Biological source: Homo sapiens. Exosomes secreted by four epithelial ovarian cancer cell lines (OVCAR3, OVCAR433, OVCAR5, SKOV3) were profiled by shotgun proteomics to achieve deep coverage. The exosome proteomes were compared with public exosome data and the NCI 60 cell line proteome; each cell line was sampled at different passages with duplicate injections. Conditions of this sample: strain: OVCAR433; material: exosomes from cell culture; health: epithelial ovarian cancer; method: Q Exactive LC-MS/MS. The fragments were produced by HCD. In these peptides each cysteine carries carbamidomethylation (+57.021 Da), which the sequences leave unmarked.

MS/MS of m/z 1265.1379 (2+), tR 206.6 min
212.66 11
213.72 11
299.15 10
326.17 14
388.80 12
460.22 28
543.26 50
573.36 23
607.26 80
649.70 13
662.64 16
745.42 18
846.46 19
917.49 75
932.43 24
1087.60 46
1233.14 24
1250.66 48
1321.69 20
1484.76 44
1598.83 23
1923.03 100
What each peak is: 1923.03 (y18), 607.26 (b5), 917.49 (y9), 543.26 (b5-CH4SO), 1250.66 (y12), 1087.60 (y11), 1484.76 (y14), 460.22 (b4), 1233.14 (precursor-CH4SO 2+), 932.43 (b8), 573.36 (y5), 1321.69 (y13), 846.46 (y8), 745.42 (y7), 326.17 (int(PLD))
Sequence: PSFQM[+15.9949]PLDLYAYAVATGDALLEK
How sure: secure
Mods: oxidation on M5
Precursor error: +4.1 ppm
Bonds covered: 11 of 22
Protein match: Galectin-3-binding protein (LGALS3BP, Q08380)
Observed mass: 2528.261 Da
Stretches of unproven order: P1-Q4, P6-D8, A13-V14, G17-D18, A19-K23